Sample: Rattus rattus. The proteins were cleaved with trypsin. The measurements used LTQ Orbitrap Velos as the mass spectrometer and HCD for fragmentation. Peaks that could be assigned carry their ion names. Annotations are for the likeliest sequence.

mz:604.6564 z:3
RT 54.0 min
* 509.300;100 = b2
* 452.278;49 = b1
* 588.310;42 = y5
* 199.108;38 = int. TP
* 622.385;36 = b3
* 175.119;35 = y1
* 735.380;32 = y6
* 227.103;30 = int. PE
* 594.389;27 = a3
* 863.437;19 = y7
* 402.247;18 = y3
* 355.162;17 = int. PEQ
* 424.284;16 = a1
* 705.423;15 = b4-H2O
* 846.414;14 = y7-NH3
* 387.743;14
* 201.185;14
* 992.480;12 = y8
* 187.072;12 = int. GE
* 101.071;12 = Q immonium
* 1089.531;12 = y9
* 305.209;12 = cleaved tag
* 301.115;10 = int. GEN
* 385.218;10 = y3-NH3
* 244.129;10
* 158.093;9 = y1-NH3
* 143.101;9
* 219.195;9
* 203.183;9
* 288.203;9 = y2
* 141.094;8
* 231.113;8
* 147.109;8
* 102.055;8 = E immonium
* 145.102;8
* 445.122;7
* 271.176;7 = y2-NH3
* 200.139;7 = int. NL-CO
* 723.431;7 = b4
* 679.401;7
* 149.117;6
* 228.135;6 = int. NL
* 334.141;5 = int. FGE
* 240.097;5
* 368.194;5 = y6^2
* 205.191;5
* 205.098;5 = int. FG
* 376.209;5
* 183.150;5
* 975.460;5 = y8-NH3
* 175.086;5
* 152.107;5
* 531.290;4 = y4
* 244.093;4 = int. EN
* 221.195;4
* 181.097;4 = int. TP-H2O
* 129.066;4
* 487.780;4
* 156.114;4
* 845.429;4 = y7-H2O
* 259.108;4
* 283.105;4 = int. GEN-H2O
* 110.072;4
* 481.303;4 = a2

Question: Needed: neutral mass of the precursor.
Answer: From (m/z − 1.00728) × 3 we get 1810.947 Da.

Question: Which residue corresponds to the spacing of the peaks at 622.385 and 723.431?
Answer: A residue mass of 101.048, that of threonine (T), matches the observed gap of 101.046.

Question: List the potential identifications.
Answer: (itraq8)-FGLTPEQFGENLR
Confidence: 0.99
Other possibilities: none

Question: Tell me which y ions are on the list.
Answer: y1, y2, y3, y4, y5, y6, y7, y8 and y9.

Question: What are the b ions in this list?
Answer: b1, b2, b3 and b4.